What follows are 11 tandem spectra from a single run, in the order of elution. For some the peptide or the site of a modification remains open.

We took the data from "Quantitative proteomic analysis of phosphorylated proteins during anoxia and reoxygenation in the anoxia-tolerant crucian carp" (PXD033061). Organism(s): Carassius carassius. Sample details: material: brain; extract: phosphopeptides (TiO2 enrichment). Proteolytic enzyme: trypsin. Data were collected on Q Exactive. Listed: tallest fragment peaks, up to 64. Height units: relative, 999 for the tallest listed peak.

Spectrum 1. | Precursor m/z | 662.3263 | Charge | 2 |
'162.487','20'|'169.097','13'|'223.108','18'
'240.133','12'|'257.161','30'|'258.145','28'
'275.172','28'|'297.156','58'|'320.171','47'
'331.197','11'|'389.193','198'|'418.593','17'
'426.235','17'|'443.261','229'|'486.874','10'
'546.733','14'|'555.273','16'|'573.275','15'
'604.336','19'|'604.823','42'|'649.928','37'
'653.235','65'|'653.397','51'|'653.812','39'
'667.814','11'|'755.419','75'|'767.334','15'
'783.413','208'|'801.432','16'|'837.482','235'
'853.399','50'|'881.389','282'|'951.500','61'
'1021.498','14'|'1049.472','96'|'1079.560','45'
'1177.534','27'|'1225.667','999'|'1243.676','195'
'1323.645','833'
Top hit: no peptide assigned

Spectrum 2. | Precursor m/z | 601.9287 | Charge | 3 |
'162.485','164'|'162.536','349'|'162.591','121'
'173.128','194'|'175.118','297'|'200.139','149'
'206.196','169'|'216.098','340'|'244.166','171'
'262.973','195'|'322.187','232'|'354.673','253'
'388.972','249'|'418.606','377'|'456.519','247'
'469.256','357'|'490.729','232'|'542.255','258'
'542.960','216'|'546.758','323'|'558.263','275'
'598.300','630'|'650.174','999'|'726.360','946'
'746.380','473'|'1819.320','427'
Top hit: TNIHTSES(ph)QQEFFR
Estimated probability: 0.35
Lower-ranked matches: TNIHTS(ph)ESQQEFFR (prob. 0.35); TNIHT(ph)SESQQEFFR (prob. 0.15)
Assigned peaks (first sequence): y1 at 175.12 | b2 at 216.10 | y2 at 322.19 | y5-H2O 2+ at 354.67 | y3 at 469.26 | b9-H3PO4 2+ at 490.73 | y4 at 598.30 | y5 at 726.36

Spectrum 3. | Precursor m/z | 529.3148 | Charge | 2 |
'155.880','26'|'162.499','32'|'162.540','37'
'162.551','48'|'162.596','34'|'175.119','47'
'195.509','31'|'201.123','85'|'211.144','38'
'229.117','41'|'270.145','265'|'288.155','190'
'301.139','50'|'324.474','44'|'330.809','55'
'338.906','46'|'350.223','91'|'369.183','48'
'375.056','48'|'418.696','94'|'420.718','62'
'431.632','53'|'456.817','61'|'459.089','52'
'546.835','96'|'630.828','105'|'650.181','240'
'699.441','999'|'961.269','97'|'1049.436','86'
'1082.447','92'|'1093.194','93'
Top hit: not identified

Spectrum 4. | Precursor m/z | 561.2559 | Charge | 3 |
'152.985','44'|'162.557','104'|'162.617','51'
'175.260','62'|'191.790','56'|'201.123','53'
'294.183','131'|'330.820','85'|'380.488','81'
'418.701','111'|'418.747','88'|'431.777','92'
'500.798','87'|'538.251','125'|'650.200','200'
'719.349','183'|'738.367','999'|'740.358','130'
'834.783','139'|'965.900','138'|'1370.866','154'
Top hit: unknown

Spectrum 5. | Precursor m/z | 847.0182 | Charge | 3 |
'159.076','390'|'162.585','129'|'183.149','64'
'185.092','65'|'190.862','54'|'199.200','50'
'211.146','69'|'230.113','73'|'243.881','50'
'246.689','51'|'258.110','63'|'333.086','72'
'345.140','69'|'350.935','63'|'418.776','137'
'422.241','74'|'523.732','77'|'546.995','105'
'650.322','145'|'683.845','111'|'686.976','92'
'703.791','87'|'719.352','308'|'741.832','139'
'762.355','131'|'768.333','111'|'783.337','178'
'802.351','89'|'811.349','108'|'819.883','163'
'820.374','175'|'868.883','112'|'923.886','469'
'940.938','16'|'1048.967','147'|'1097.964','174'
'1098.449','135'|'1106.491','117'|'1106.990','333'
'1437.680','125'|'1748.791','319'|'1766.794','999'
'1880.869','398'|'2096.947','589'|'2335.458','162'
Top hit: SAADGC(cam)LENS(ph)PDTAEFSREFQK
Estimated probability: 0.45
Lower-ranked matches: SAADGC(cam)LENSPDTAEFS(ph)REFQK (prob. 0.30); SAADGC(cam)LENSPDT(ph)AEFSREFQK (prob. 0.10)
Assigned peaks (first sequence): b2 at 159.08 | b3 at 230.11 | int. AAD at 258.11 | int. DGC(cam) at 333.09 | b4 at 345.14 | y3 at 422.24 | y13-H3PO4 2+ at 762.36 | y13-H2O 2+ at 802.35 | y13 2+ at 811.35 | y15-H2O 2+ at 923.89 | y18-H3PO4 2+ at 1048.97 | y18 2+ at 1097.96 | y19-H3PO4 2+ at 1106.49 | y12-NH3 at 1437.68 | y15-H3PO4 at 1766.79 | y18-H3PO4 at 2096.95

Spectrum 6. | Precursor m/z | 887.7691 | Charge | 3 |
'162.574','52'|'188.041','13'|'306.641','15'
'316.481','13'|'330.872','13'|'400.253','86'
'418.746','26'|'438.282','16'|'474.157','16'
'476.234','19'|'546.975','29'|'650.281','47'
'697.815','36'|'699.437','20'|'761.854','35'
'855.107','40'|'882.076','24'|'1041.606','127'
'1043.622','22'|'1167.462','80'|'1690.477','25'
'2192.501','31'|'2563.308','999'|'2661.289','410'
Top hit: no reliable match

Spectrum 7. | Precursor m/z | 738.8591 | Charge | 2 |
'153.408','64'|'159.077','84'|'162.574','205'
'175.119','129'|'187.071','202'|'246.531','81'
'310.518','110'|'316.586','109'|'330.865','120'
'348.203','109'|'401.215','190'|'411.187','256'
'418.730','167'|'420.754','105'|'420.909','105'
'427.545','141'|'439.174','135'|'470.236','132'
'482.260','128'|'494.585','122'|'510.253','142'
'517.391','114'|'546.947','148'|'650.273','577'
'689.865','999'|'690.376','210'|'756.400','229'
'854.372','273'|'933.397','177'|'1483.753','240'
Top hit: unknown

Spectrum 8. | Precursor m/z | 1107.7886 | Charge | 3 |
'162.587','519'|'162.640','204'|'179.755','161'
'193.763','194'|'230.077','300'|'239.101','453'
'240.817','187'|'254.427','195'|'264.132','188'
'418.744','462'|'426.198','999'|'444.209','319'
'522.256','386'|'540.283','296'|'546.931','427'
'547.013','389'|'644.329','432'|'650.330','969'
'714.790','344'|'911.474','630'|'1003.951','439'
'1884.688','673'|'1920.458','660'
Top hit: unidentified

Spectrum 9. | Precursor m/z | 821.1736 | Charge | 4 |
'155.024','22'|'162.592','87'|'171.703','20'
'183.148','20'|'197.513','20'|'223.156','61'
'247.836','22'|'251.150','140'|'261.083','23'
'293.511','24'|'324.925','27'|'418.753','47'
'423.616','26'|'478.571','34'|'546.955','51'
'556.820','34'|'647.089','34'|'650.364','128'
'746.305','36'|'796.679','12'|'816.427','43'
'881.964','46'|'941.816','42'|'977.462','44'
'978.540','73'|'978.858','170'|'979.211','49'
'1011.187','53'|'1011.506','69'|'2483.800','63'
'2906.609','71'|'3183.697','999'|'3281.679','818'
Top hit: unassigned

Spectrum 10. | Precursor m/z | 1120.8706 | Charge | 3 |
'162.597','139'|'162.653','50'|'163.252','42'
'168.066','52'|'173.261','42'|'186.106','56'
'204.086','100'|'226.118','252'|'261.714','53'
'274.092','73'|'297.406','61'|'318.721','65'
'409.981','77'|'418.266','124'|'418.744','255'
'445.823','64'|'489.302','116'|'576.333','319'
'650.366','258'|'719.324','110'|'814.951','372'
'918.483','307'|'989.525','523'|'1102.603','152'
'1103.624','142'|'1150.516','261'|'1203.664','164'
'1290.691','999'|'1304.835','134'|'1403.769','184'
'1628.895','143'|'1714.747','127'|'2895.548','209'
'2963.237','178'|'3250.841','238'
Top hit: RLS(ph)NVSSSGSINM(ox)TDSPQLSTLADQVSASLAK
Estimated probability: 0.35
Lower-ranked matches: RLSNVSSSGSINM(ox)TDS(ph)PQLSTLADQVSASLAK (prob. 0.20); RLSNVS(ph)SSGSINM(ox)TDSPQLSTLADQVSASLAK (prob. 0.10); RLSNVSS(ph)SGSINM(ox)TDSPQLSTLADQVSASLAK (prob. 0.10)
Assigned peaks (first sequence): int. PQ at 226.12 | y4 at 418.27 | y5 at 489.30 | y6 at 576.33 | b6-H2O at 719.32 | y16 2+ at 814.95 | y9 at 918.48 | y10 at 989.53 | y11 at 1102.60 | b11-H2O at 1150.52 | y12 at 1203.66 | y13 at 1290.69 | y14 at 1403.77 | y16 at 1628.90

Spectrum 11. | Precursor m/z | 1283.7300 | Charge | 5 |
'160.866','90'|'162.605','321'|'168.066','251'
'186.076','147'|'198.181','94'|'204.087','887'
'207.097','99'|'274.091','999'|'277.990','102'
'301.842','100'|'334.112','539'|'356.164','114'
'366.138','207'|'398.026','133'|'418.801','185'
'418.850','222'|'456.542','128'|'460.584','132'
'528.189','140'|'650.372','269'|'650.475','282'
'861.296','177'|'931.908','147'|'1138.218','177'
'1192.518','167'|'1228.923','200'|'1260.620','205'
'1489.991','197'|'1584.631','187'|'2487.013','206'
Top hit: not identified